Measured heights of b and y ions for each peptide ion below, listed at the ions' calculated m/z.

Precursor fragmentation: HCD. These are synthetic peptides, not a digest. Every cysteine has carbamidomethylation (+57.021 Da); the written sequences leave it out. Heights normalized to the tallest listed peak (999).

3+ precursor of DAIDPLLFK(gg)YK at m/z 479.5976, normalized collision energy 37
147.113	180	y1
187.071	420	b2
300.155	230	b3
310.176	430	y2
415.182	290	b4
511.805	100	y7^2+
512.235	370	b5
552.314	609	y3
625.319	130	b6
699.382	999	y4
812.466	659	y5
925.551	190	y6
1022.603	140	y7

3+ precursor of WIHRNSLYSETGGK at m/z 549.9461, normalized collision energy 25
300.171	80	b2
362.203	60	y4
371.174	50	y7^2+
397.706	100	b6^2+
437.230	40	b3
454.248	180	b7^2+
491.246	30	y5
535.780	80	b8^2+
578.278	160	y6
606.304	100	y11^2+
643.817	30	b10^2+
674.834	999	y12^2+
731.376	160	y13^2+
741.341	290	y7
751.363	30	b13^2+
854.425	30	y8
907.490	50	b7

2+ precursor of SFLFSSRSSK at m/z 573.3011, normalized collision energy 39
147.113	36	y1
234.145	36	y2
235.108	836	b2
321.177	54	y3
348.192	91	b3
399.709	73	y7^2+
456.251	54	y8^2+
477.278	36	y4
564.310	109	y5
651.342	690	y6
798.410	999	y7
911.495	527	y8

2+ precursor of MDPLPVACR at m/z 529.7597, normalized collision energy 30
175.119	20	y1
247.075	80	b2
301.658	240	y5^2+
344.127	90	b3
358.200	20	y6^2+
406.187	30	y3
406.726	90	y7^2+
457.212	20	b4
505.255	20	y4
602.308	999	y5
715.392	50	y6
812.445	240	y7
927.472	40	y8

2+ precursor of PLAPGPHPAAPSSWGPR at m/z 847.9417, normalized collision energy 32
175.119	30	y1
211.144	90	b2
272.172	10	y2
282.181	60	b3
329.193	20	y3
379.234	20	b4
436.255	20	b5
513.262	10	y10^2+
581.791	20	y11^2+
630.318	40	y12^2+
658.828	60	y13^2+
670.367	90	b7
707.355	999	y14^2+
742.873	250	y15^2+
786.389	90	y7
799.415	40	y16^2+
838.457	20	b9
857.426	50	y8
909.494	30	b10
928.464	50	y9
1025.516	490	y10
1162.575	30	y11
1259.628	50	y12
1316.649	40	y13
1413.702	70	y14

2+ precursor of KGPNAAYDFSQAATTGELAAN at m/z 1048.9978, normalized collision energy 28
133.061	481	y1
204.098	481	y2
275.135	325	y3
283.176	24	b3
388.219	397	y4
397.219	72	b4
468.257	229	b5
526.246	84	b10^2+
539.294	457	b6
574.283	205	y6
590.275	277	b11^2+
625.794	963	b12^2+
661.312	686	b13^2+
675.331	193	y7
702.357	518	b7
711.836	746	b14^2+
762.360	108	b15^2+
776.378	180	y8
790.871	205	b16^2+
817.384	470	b8
847.416	108	y9
855.392	999	b17^2+
911.934	289	b18^2+
918.453	60	y10
947.453	265	b19^2+
964.452	470	b9
982.971	72	b20^2+
1051.484	301	b10
1179.543	421	b11
1250.580	518	b12
1321.617	759	b13
1422.665	205	b14
1523.713	48	b15

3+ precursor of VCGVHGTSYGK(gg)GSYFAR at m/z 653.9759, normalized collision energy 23
175.119	60	y1
246.156	40	y2
260.106	180	b2
317.128	60	b3
393.224	100	y3
416.196	60	b4
471.743	190	y7^2+
500.254	280	y8^2+
509.724	20	b10^2+
553.255	100	b5
556.288	130	y4
581.786	120	y9^2+
610.277	50	b6
625.302	70	y10^2+
630.793	769	b11^2+
643.320	220	y5
659.304	150	b12^2+
675.826	40	y11^2+
700.341	999	y6
702.820	90	b13^2+
704.336	130	y12^2+
711.324	40	b7
772.866	320	y13^2+
784.352	80	b14^2+
798.356	100	b8
822.400	50	y14^2+
850.911	729	y15^2+
857.886	40	b15^2+
930.926	210	y16^2+
942.479	60	y7
961.420	160	b9
999.501	110	y8
1018.441	120	b10